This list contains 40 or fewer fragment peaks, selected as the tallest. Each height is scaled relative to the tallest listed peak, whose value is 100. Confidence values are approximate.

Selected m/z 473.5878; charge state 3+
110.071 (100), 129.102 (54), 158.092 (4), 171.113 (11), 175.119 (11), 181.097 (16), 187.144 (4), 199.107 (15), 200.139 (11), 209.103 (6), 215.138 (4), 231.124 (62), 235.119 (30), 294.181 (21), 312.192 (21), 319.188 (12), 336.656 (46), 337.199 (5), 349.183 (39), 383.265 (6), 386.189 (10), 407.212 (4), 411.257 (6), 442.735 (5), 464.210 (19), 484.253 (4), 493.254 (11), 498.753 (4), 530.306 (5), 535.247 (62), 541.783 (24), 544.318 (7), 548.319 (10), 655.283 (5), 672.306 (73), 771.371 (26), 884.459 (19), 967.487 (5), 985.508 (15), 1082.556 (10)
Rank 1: AKHPTLVHADSSR [confident]
Calculated mass: 1417.7426 Da | Share of listed intensity explained: 83% | Backbone bonds with an ion: 10 of 12
What each peak is:
175.12: y1 +R
349.18: y3 +SS
464.21: y4 +D
535.25: y5 +A
672.31: y6 +H
336.66: y6(2+)
771.37: y7 +V
386.19: y7(2+)
884.46: y8 +L
442.74: y8(2+)
985.51: y9 +T
493.25: y9(2+)
1082.56: y10 +P
541.78: y10(2+)
407.21: y11(3+) +H
200.14: b2 +AK
337.20: b3 +H
158.09: y1-NH3
655.28: y6-NH3
967.49: y9-H2O
484.25: y9-H2O(2+)
319.19: b3-H2O
171.11: internal PT-CO
181.10: internal PT-H2O
187.14: internal TL-CO
199.11: internal PT
209.10: internal HA
215.14: internal TL
235.12: internal HP
294.18: internal PTL-H2O
312.19: internal PTL
411.26: internal PTLV
548.32: internal PTLVH
110.07: immonium H

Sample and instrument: The sample: run type: standard. The peptide ions were fragmented by HCD. Source: synthetic peptides.